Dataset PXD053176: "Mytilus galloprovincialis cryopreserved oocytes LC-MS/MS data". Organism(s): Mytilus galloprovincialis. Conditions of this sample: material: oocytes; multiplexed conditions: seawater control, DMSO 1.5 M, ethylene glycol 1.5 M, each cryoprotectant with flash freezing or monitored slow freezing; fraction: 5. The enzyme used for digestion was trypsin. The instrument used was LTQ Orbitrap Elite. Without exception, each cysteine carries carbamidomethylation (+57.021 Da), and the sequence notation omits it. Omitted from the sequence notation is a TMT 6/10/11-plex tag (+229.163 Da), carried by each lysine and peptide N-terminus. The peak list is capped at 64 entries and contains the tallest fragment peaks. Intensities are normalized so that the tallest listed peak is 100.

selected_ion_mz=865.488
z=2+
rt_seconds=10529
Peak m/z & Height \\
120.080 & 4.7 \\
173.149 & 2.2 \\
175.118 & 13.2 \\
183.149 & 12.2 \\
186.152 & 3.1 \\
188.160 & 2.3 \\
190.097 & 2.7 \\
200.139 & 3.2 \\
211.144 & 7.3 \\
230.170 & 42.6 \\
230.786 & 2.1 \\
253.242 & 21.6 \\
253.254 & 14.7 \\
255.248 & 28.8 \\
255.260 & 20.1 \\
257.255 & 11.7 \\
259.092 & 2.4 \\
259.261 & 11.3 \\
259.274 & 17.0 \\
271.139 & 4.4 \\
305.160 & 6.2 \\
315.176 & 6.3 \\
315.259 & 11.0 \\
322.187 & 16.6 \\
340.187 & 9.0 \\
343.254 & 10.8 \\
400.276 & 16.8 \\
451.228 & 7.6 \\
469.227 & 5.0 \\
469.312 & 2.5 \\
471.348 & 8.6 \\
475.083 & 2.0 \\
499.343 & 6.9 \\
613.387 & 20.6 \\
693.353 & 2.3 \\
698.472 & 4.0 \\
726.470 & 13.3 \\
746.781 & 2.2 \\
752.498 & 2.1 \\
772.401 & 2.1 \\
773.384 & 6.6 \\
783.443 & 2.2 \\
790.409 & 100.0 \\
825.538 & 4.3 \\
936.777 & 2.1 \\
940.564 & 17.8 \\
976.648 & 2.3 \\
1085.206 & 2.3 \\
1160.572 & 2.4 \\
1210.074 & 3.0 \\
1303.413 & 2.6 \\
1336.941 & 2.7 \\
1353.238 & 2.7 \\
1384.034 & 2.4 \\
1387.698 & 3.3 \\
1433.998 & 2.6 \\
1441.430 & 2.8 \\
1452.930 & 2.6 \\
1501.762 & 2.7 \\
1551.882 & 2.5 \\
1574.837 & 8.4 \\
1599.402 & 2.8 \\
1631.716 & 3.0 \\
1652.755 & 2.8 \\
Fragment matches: {"y1 +R": 175.12, "y2 +F": 322.19, "y3 +E": 451.23, "y5 +LE": 693.35, "y6 +P": 790.41, "b1 +L": 343.25, "b2 +G": 400.28, "b3 +V": 499.34, "b4 +N": 613.39, "b5 +I": 726.47, "b6 +V": 825.54, "b7 +D": 940.56, "y2-NH3": 305.16, "y6-H2O": 772.40, "y6-NH3": 773.38, "a1": 315.26, "a3": 471.35, "a5": 698.47, "int. PL-CO": 183.15, "int. PL": 211.14, "int. EE": 259.09, "int. GVN": 271.14, "int. PLE": 340.19, "int. PLEE": 469.23, "immonium F": 120.08, "cleaved tag": 230.17}
Top hit: LGVNIVDPLEEFR (prob. 0.99)
Modifications: only the fixed ones
Monoisotopic mass: 1728.9613 Da
Explained intensity: 62%
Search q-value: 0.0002
Source protein: Large subunit ribosomal protein L37 (MGAL_10B032415, A0A8B6EMQ0)
Taxon: Mytilus galloprovincialis
Stretches of unproven order: L9-E10